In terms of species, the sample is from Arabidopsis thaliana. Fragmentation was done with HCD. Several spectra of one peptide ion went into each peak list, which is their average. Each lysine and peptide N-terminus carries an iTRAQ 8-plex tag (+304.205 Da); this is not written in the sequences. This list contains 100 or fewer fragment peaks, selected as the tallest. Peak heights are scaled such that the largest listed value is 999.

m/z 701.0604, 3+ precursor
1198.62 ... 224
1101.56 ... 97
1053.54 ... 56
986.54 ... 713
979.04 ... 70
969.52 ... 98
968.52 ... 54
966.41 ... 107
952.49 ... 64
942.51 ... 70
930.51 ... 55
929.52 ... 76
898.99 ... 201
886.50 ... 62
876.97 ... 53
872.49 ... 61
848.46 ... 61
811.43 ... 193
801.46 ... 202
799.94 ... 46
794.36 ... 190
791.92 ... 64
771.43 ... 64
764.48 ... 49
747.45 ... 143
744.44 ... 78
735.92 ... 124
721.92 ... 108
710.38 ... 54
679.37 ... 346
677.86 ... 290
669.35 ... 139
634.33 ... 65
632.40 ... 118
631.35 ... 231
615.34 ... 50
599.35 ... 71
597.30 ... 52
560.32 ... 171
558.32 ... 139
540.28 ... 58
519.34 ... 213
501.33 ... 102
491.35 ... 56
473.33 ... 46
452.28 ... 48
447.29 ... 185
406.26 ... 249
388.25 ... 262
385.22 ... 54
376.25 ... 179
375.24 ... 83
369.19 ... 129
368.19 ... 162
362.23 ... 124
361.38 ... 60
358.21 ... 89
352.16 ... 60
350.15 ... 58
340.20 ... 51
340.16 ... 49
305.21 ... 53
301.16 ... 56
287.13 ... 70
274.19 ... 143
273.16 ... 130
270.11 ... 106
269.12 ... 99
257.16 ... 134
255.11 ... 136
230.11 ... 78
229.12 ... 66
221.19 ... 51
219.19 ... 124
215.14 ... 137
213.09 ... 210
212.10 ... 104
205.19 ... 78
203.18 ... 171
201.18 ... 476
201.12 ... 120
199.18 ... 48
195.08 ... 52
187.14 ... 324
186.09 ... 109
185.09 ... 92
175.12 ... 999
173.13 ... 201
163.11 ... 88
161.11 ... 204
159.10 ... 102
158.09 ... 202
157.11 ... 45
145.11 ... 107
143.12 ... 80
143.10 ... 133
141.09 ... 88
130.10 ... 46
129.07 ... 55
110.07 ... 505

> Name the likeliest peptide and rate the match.
1. TILDRPDGGAGLAGQTVR, high

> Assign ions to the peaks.
129.07 -> internal GA | 157.11 -> y1-H2O | 158.09 -> y1-NH3 | 173.13 -> internal TV-CO | 175.12 -> y1 | 185.09 -> internal PD-CO | 186.09 -> internal GQ | 201.12 -> internal TV | 212.10 -> internal QT-H2O | 213.09 -> internal PD | 229.12 -> internal LD | 230.11 -> internal QT | 257.16 -> y2-NH3 | 269.12 -> internal GQT-H2O | 270.11 -> internal PDG | 274.19 -> y2 | 287.13 -> internal GQT | 305.21 -> cleaved tag | 358.21 -> y3-NH3 | 369.19 -> internal DRP | 375.24 -> y3 | 385.22 -> internal LDR | 406.26 -> b1 | 452.28 -> b5++ | 491.35 -> a2 | 501.33 -> b2-H2O | 519.34 -> b2 | 558.32 -> b7++ | 560.32 -> y5 | 615.34 -> b9++ | 631.35 -> y6 | 669.35 -> y14-NH3++ | 677.86 -> y14++ | 679.37 -> b11++ | 735.92 -> b12++ | 744.44 -> y7 | 747.45 -> b4 | 771.43 -> b13++ | 791.92 -> y16++ | 799.94 -> b14++ | 801.46 -> y8 | 848.46 -> y17++ | 872.49 -> y9 | 929.52 -> y10 | 930.51 -> y10 isotope | 968.52 -> y11-H2O | 986.54 -> y11 | 1101.56 -> y12 | 1198.62 -> y13